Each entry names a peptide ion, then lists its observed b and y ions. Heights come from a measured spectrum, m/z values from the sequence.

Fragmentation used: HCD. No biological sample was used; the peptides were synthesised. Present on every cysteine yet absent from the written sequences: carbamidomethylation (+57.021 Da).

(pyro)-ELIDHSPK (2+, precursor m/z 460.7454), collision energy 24
147.113 260 y1
225.123 100 b2
234.632 180 y4^2+
244.166 629 y2
292.145 390 y5^2+
331.198 839 y3
338.207 230 b3
348.687 999 y6^2+
405.229 70 y7^2+
453.234 110 b4
468.257 509 y4
583.283 629 y5
590.293 240 b5
677.325 260 b6
696.367 110 y6
774.378 70 b7

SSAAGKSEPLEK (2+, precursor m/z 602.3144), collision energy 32
147.113 500 y1
175.071 270 b2
246.108 519 b3
276.155 350 y2
317.146 210 b4
374.167 50 b5
389.239 50 y3
408.198 150 b9^2+
415.735 40 y7^2+
444.245 180 y8^2+
479.764 470 y9^2+
486.292 899 y4
502.262 70 b6
515.282 619 y10^2+
529.262 120 b11^2+
558.798 320 y11^2+
589.294 100 b7
615.335 90 y5
702.367 679 y6
718.337 350 b8
815.389 60 b9
830.462 240 y7
887.483 999 y8
928.473 220 b10
958.520 529 y9
1029.557 260 y10
1057.516 160 b11

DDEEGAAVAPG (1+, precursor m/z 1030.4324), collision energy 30
173.092 230 y2
231.061 90 b2
244.129 100 y3
360.104 160 b3
489.146 110 b4
546.168 90 b5
617.205 599 b6
688.242 999 b7
787.310 260 b8
858.348 90 b9

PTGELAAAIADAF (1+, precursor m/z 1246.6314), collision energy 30
199.108 120 b2
256.129 80 b3
385.172 729 b4
498.256 500 b5
569.293 509 b6
640.330 819 b7
711.367 999 b8
824.451 300 b9
895.488 100 b10
1010.515 190 b11

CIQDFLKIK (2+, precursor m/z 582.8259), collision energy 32
147.113 340 y1
260.197 230 y2
274.122 519 b2
388.292 250 y3
402.181 140 b3
446.269 50 y7^2+
501.376 130 y4
502.811 70 y8^2+
517.208 130 b4
648.444 260 y5
664.276 110 b5
763.471 470 y6
777.360 70 b6
891.530 999 y7
905.455 20 b7
1004.614 100 y8
1018.539 90 b8

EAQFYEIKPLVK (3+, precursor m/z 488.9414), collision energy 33
147.113 510 y1
201.087 62 b2
228.663 31 y4^2+
246.181 239 y2
292.710 42 y5^2+
329.146 31 b3
349.252 135 y6^2+
359.265 31 y3
413.773 177 y7^2+
456.318 999 y4
495.305 895 y8^2+
568.839 552 y9^2+
584.413 458 y5
632.869 42 y10^2+
668.387 21 y11^2+
697.497 531 y6
826.540 520 y7
989.603 187 y8
1136.671 31 y9

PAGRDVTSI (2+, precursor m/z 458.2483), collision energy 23
132.102 370 y1
169.097 220 b2
219.134 889 y2
249.127 40 b5^2+
298.661 120 b6^2+
320.182 130 y3
349.185 569 b7^2+
382.220 30 b4
392.701 999 b8^2+
419.250 40 y4
497.247 160 b5
596.315 310 b6
697.363 629 b7
747.400 460 y7
784.395 509 b8
818.437 539 y8

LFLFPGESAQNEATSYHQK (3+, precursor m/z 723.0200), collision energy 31
147.113 120 y1
261.160 999 b2
275.171 110 y2
374.244 280 b3
412.230 130 y3
521.312 20 b4
575.294 40 y4
662.326 100 y5
682.315 50 y12^2+
746.837 30 y13^2+
763.373 100 y6
775.348 70 y14^2+
823.874 819 y15^2+
834.410 140 y7
897.408 160 y16^2+
953.950 50 y17^2+
962.498 20 b9
963.453 90 y8
1077.496 90 y9
1205.555 50 y10
1276.592 70 y11
1363.624 60 y12
1549.688 20 y14
1646.740 30 y15

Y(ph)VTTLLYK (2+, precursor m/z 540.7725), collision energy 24
147.113 100 y1
310.176 170 y2
343.105 180 b2
423.260 140 y3
444.153 100 b3
536.344 90 y4
545.201 20 b4
637.392 190 y5
658.285 20 b5
738.440 999 y6
771.369 30 b6
837.508 40 y7
934.432 10 b7

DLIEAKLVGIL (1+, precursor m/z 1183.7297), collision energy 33
229.118 340 b2
342.202 430 b3
401.276 30 y4
471.245 569 b4
542.282 559 b5
642.455 120 y6
670.377 210 b6
713.492 60 y7
783.461 999 b7
882.529 509 b8
939.551 140 b9
1052.635 100 b10